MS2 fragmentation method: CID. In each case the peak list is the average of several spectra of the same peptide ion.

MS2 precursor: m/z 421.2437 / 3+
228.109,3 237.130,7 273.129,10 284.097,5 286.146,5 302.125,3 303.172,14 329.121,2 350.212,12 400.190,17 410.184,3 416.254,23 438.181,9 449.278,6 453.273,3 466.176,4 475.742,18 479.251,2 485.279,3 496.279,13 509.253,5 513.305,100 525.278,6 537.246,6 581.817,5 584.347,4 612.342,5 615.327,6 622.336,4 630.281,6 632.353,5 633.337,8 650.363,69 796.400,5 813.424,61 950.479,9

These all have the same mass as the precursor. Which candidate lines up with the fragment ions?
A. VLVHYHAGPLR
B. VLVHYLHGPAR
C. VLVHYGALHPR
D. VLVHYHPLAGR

D, sequence VLVHYHPLAGR. b and y ions with a match: 9 for A, 8 for B, 8 for C and 11 for D.

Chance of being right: 0.99
Fragment annotation: 303.172 y3, 416.254 y4, 513.305 y5, 650.363 y6, 813.424 y7, 950.479 y8, 475.742 y8^2+, 525.278 y9^2+, 581.817 y10^2+, 449.278 b4, 612.342 b5, 286.146 y3-NH3, 496.279 y5-NH3, 633.337 y6-NH3, 796.400 y7-NH3, 584.347 a5, 237.130 int. VH, 350.212 int. LVH, 400.190 int. VHY, 438.181 int. HYH, 537.246 int. VHYH